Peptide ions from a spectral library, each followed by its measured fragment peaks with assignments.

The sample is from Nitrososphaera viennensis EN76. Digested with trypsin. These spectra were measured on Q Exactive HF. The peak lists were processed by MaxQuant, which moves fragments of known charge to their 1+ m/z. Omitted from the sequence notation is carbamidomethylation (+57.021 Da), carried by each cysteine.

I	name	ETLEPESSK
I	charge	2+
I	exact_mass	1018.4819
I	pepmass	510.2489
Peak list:
72.081 (5)
74.061 (2) [imm(T)]
84.045 (6) [imm(E-H2O)]
84.081 (5) [imm(K-NH3)]
86.097 (64) [imm(L/I)]
102.055 (15) [a1+]
107.967 (10)
112.087 (3)
129.102 (10) [y1-H2O+]
130.086 (2) [y1-NH3+]
140.070 (7)
147.113 (5) [y1+]
158.081 (4)
158.964 (15)
175.119 (6)
175.388 (2)
185.092 (9)
187.144 (5) [TL-CO internal]
195.076 (3)
197.129 (3) [TL-H2O internal]
201.123 (3)
203.102 (7) [a2+]
210.895 (3)
213.087 (13) [b2-H2O+]
215.139 (7) [TL internal]
221.022 (2)
227.103 (5) [EP internal]
231.097 (6) [b2+]
234.145 (3) [y2+]
243.134 (16) [LE internal]
274.139 (4) [y5++]
280.165 (12)
298.176 (3)
300.156 (2)
303.167 (2) [y3-H2O+]
308.160 (12)
314.134 (4) [PES internal]
321.176 (18) [y3+]
326.171 (8) [b3-H2O+]
329.658 (2) [y6-H2O++]
374.920 (2)
398.830 (4)
401.166 (3) [PESS internal]
410.649 (2)
414.846 (8)
416.843 (3)
416.883 (4)
419.177 (3)
432.207 (2) [y4-H2O+]
449.821 (2)
450.219 (4) [y4+]
465.176 (3)
469.681 (2)
492.817 (5)
529.262 (7) [y5-H2O+]
547.272 (100) [y5+]
658.304 (21) [y6-H2O+]
676.314 (11) [y6+]
789.398 (15) [y7+]
804.382 (4)
892.375 (11)
956.371 (16)
1018.522 (9)
1020.371 (7)
$$$$
Confidence in the match: near certain

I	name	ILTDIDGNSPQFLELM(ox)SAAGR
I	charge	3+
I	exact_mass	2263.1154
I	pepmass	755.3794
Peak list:
158.964 (21)
199.181 (17) [a2+]
209.867 (6)
209.879 (13)
217.083 (3) [TD internal]
225.043 (4)
226.119 (17) [PQ internal]
227.176 (14) [b2+]
228.292 (4)
232.141 (7) [y2+]
240.374 (3)
261.160 (5) [FL internal]
303.177 (8) [y3+]
374.213 (9) [y4+]
443.251 (6) [b4+]
461.246 (26) [y5+]
544.284 (7) [y6-CH4SO+]
608.282 (22) [y6+]
615.314 (3) [PQFLE internal]
642.325 (4)
657.368 (17) [y7-CH4SO+]
668.345 (4) [y12++]
721.368 (24) [y7+]
725.338 (6)
747.344 (5)
786.410 (22) [y8-CH4SO+]
832.393 (5) [y8-H2O+]
850.411 (34) [y8+]
899.494 (17) [y9-CH4SO+]
912.448 (4)
929.459 (14) [b9+]
963.491 (11) [y9+]
1046.558 (9) [y10-CH4SO+]
1110.558 (10) [y10+]
1111.548 (4)
1154.561 (7) [b11+]
1238.620 (4) [y11+]
1271.680 (6) [y12-CH4SO+]
1491.691 (26)
1509.704 (100)
1988.771 (5)
$$$$
Confidence in the match: near certain

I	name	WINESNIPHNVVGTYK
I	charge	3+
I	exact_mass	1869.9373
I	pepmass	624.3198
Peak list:
129.102 (9) [y1-H2O+]
130.065 (7)
132.081 (6)
136.076 (8) [imm(Y)]
141.102 (4)
147.113 (5) [y1+]
158.964 (25)
159.092 (23) [imm(W)]
170.060 (12)
187.086 (7)
200.142 (5)
202.082 (4) [SN internal]
210.376 (5)
214.118 (3) [NV internal]
226.082 (3) [NE-H2O internal]
226.118 (3)
227.153 (4)
228.134 (3) [IN internal]
239.095 (3)
244.093 (11) [NE internal]
255.149 (24)
272.175 (55) [a2+]
295.102 (3)
300.170 (6) [b2+]
310.175 (4) [y2+]
313.114 (3) [NES-H2O internal]
331.124 (3) [NES internal]
374.976 (12)
392.907 (3)
392.986 (3)
427.155 (8)
445.166 (7) [NESN internal]
468.244 (6) [y4+]
509.761 (3)
518.827 (6)
527.735 (3)
534.713 (4)
544.712 (3)
547.297 (7) [PHNVV internal]
558.251 (7)
567.200 (3)
567.313 (4) [y5+]
569.730 (8)
586.400 (3)
587.741 (17)
596.161 (3)
605.900 (3)
681.181 (4)
701.424 (4)
720.393 (3)
729.368 (3) [y13++]
769.379 (3)
777.884 (7) [y14-NH3++]
780.421 (11) [y7+]
839.894 (3)
917.478 (6) [y8+]
997.524 (3)
1014.537 (100) [y9+]
1088.420 (15)
1090.419 (4)
1110.406 (75)
1255.083 (3)
1328.698 (6) [y12+]
1571.781 (10) [y14+]
$$$$
Confidence in the match: near certain

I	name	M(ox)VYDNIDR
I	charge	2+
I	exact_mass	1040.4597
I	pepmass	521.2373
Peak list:
73.047 (5)
74.060 (21)
84.081 (4)
86.097 (6) [imm(L/I)]
91.058 (15)
120.081 (5)
127.087 (3)
129.102 (5)
130.032 (3)
136.076 (11) [imm(Y)]
143.118 (10)
147.113 (4)
149.045 (12)
151.042 (3)
155.118 (21)
158.964 (5)
167.055 (42)
168.054 (7)
169.052 (10)
175.119 (19) [y1+]
183.113 (3) [b2-CH4SO+]
187.144 (10)
210.025 (2)
219.116 (64) [a2+]
223.063 (11)
225.043 (4)
225.059 (3)
239.095 (9)
240.095 (2)
241.091 (4)
247.111 (11) [b2+]
273.123 (8)
281.050 (13)
283.047 (8)
290.145 (5) [y2+]
294.181 (7)
299.060 (100)
301.058 (82)
344.974 (15)
346.175 (2) [b3-CH4SO+]
346.973 (21)
359.027 (11)
361.025 (15)
393.139 (2) [YDN internal]
403.229 (4) [y3+]
410.173 (5) [b3+]
415.034 (10)
417.033 (29)
517.272 (25) [y4+]
615.272 (3) [y5-NH3+]
632.299 (27) [y5+]
665.236 (3)
778.339 (3) [y6-NH3+]
790.260 (2)
795.361 (77) [y6+]
808.269 (3)
826.280 (17)
894.430 (8) [y7+]
904.414 (44)
974.404 (7)
977.467 (12)
996.383 (5)
1018.457 (9)
1024.438 (3)
$$$$
Confidence in the match: near certain